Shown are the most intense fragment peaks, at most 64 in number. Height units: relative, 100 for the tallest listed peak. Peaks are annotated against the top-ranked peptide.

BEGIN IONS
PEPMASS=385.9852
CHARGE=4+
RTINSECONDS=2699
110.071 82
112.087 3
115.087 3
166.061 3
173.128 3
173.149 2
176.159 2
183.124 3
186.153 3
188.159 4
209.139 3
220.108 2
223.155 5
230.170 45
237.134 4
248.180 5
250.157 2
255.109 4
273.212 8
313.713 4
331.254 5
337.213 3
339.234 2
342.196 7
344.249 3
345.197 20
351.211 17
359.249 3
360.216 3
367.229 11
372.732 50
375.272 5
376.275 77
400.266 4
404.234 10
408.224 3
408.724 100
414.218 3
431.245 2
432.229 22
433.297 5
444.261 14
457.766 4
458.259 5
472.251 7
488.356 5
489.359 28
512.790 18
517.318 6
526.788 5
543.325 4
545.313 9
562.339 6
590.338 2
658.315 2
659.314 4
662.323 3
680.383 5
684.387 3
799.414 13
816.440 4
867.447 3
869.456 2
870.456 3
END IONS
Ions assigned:
ion	m/z
imm(H)	110.071
imm(R-NH3)	112.087
internal-VH-CO	209.139
cleaved tag	230.170
internal-VH	237.134
y3++	313.713
b1+	345.197
b4++	351.211
y1-NH3+	359.249
y1+	376.275
a2+	404.234
b5++	408.724
b2-H2O+	414.218
b2+	432.229
b6++	458.259
internal-SIRD	472.251
y2+	489.359
a3+	517.318
b7++	526.788
b3+	545.313
b4-NH3+	684.387
b5-NH3+	799.414
b5+	816.440
Top hit: [TMT6plex]-DSIRDVHIK[TMT6plex] (prob. 0.99)
Mods: a TMT 6/10/11-plex tag on the N-terminus and a TMT 6/10/11-plex tag on K9 | Formula: C62[13C]8H119N17[15N]2O19 | Calculated mass: 1539.9139 Da | Mass error: -1.4 ppm | Share of listed intensity explained: 67% | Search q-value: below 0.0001 | Neutral mass: 1539.912 Da

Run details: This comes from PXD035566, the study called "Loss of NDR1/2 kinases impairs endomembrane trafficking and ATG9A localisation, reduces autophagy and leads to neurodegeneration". The sample was taken from Mus musculus. Proteolytic enzyme: trypsin. Instrument: Orbitrap Eclipse (fragmentation by HCD).